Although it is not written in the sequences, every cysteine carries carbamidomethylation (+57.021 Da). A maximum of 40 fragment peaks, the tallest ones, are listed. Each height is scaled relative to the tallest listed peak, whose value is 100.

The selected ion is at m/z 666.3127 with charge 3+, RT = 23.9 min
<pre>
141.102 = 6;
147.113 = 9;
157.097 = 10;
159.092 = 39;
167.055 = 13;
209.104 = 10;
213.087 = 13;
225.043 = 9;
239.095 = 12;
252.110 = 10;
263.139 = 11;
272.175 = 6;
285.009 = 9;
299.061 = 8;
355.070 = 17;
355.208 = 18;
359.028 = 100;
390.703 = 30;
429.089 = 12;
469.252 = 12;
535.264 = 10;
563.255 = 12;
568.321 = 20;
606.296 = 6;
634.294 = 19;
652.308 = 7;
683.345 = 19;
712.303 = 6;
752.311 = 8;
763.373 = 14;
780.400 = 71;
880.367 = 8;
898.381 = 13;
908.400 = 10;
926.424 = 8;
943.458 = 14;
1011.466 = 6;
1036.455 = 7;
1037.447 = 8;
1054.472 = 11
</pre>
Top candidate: [+43.0058]-IWGNHSSTQYPDVNHAK, probability 99%
Molecular formula: C87H125N27O28
Precursor mass error: -1.2 ppm
Matched intensity: 56%
Cleavages seen: 8 of 16
Taxon: Homo sapiens
Residues whose order the peaks leave open: W2-Q9, H15-A16
Explained peaks: y1+ at 147.113 | b1+ at 157.097 | W immonium at 159.092 | int HA at 209.104 | int PD at 213.087 | int NH at 252.110 | y3+ at 355.208 | y7++ at 390.703 | y4+ at 469.252 | int PDVNH at 563.255 | y5+ at 568.321 | int PDVNHA at 634.294 | y6+ at 683.345 | y7-NH3+ at 763.373 | y7+ at 780.400 | b8-H2O+ at 908.400 | y8+ at 943.458 | b9-H2O+ at 1036.455 | b9-NH3+ at 1037.447 | b9+ at 1054.472

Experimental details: organism=Homo sapiens. Sample conditions: material: lung tissue; clinical group: lung squamous cell carcinoma tumor; method: label-free LC-MS/MS, Q Exactive, basic reversed-phase fractionation; fraction: bRPLC fraction 06. For these spectra the fragmentation method was HCD.